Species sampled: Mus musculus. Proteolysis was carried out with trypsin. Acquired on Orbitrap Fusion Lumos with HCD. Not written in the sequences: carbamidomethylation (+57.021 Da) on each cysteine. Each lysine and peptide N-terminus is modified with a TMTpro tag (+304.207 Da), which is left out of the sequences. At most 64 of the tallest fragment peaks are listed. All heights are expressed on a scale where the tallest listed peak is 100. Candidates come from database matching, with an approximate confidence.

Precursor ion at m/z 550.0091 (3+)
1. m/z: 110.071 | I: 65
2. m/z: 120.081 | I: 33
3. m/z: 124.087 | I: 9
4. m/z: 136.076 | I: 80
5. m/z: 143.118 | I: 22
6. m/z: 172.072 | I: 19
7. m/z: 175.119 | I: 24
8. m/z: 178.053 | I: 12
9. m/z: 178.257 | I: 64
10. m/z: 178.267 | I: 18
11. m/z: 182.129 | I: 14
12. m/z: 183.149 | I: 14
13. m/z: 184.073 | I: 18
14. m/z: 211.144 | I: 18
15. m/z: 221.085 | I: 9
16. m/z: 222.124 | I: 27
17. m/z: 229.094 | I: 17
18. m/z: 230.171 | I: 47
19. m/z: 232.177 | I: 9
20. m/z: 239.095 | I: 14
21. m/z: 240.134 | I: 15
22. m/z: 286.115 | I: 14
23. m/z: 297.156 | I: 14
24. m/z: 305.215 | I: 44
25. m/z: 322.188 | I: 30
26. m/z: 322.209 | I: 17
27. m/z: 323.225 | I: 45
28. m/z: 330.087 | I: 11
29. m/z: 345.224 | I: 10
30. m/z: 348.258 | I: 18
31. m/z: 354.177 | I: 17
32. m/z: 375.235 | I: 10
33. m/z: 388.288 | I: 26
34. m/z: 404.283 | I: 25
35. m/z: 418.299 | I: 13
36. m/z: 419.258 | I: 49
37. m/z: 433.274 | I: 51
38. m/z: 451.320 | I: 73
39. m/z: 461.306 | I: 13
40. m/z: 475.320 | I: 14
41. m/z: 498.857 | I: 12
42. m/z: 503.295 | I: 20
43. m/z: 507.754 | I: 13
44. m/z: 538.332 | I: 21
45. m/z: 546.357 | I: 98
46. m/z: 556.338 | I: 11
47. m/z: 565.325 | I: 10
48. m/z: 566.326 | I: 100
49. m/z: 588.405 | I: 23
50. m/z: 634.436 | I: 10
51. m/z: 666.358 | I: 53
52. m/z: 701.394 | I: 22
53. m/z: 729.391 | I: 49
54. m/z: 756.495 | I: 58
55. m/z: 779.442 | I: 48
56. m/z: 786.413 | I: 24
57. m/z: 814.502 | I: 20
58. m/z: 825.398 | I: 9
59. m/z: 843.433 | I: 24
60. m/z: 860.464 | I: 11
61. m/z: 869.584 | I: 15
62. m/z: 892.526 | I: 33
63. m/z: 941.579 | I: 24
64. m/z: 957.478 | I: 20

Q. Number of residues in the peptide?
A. It has 11 residues.

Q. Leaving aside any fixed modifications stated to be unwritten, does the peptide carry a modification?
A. Modifications to report: none.

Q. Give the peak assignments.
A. 175.12 y1 +R, 375.24 y3 +VT, 503.30 y4 +Q, 666.36 y5 +Y, 779.44 y6 +L, 892.53 y7 +L, 433.27 b1 +Q, 546.36 b2 +L, 756.50 b4 +PL, 869.58 b5 +L, 136.08 Y immonium, 305.22 intact tag

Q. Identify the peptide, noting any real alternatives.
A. QLPLLLYQVTR
Chance of being right: 99%
Competing matches: none

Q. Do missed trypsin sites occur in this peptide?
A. None were missed.

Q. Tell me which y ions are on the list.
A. y1, y3, y4, y5, y6 and y7.